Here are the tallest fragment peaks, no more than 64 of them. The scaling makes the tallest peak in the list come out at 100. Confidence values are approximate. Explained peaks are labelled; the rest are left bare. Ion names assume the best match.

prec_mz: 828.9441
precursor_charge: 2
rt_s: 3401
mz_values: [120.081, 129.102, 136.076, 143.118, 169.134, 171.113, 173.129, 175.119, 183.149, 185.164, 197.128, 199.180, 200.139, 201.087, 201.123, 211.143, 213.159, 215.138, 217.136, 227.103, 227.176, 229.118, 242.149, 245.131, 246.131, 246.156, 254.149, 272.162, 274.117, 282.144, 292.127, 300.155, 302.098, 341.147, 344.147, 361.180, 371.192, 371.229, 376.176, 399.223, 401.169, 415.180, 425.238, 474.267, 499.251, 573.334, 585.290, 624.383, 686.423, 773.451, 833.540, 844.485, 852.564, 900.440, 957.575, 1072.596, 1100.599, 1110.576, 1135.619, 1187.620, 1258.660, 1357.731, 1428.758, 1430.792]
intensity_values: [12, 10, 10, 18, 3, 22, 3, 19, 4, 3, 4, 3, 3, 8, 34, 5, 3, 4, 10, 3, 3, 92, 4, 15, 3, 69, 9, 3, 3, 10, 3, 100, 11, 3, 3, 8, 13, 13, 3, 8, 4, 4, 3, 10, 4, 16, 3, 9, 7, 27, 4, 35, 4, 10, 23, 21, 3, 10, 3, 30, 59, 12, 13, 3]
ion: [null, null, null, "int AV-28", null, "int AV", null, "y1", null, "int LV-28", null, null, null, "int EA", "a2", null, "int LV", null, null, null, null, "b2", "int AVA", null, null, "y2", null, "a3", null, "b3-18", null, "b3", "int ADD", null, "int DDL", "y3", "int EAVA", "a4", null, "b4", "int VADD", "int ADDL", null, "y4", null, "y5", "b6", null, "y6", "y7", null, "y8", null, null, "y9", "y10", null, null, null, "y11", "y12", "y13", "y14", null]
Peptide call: VEAVADDLASLVLDAR
P(correct): 0.99
Also possible: nothing close
Modified residues: none; Chemical formula: C71H121N19O26; Intensity explained: 81%; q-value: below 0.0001; Stretches of unproven order: V1-E2

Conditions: The sample derives from Salmonella enterica subsp. enterica serovar Cerro. Conditions of this sample: strain: Cerro 87; material: cell lysate pull-down; medium: LB; treatment: PT-modified DNA probe B12 pull-down. Proteolytic enzyme: trypsin. Spectrometer: Q Exactive.